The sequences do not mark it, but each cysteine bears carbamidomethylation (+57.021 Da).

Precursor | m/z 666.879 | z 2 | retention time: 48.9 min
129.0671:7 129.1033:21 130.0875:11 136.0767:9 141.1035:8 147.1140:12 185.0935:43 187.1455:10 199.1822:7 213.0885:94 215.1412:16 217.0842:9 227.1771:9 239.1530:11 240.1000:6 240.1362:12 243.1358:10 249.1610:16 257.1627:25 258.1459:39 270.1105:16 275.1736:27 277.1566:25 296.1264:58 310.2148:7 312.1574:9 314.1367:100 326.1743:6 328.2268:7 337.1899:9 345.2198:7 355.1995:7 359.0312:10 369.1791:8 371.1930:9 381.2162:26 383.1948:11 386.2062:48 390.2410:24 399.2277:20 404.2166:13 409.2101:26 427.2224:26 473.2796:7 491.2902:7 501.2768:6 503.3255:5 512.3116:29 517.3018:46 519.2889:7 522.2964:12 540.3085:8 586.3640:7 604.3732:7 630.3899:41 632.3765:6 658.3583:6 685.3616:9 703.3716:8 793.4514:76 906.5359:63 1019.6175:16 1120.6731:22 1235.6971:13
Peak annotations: 147.1140 -> y1 | 275.1736 -> y2 | 404.2166 -> y3 | 517.3018 -> y4 | 630.3899 -> y5 | 793.4514 -> y6 | 906.5359 -> y7 | 1019.6175 -> y8 | 1120.6731 -> y9 | 1235.6971 -> y10 | 213.0885 -> b2 | 314.1367 -> b3 | 427.2224 -> b4 | 540.3085 -> b5 | 703.3716 -> b6 | 129.1033 -> y1-H2O | 130.0875 -> y1-NH3 | 257.1627 -> y2-H2O | 258.1459 -> y2-NH3 | 386.2062 -> y3-H2O | 296.1264 -> b3-H2O | 409.2101 -> b4-H2O | 522.2964 -> b5-H2O | 685.3616 -> b6-H2O | 185.0935 -> a2 | 399.2277 -> a4 | 512.3116 -> a5 | 187.1455 -> int(TL-CO) | 199.1822 -> int(LL-CO) | 215.1412 -> int(TL) | 217.0842 -> int(DT) | 227.1771 -> int(LL) | 243.1358 -> int(LQ(deam)) | 249.1610 -> int(LY-CO) | 277.1566 -> int(LY) | 310.2148 -> int(TLL-H2O) | 328.2268 -> int(TLL) | 371.1930 -> int(LQ(deam)Q) | 390.2410 -> int(LLY) | 491.2902 -> int(TLLY) | 503.3255 -> int(LLYL) | 519.2889 -> int(YLLQ(deam)) | 136.0767 -> imm(Y)
Proposed peptides:
#1 PDTLLYLLQ(deam)QK (99%)
Matched intensity: 85%
Protein match: Nuclear receptor-binding factor 2 (NRBF2, Q96F24)
Position in protein: 138-148
Order taken from the database: none

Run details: Sample from Homo sapiens. Ion dissociation was performed by HCD.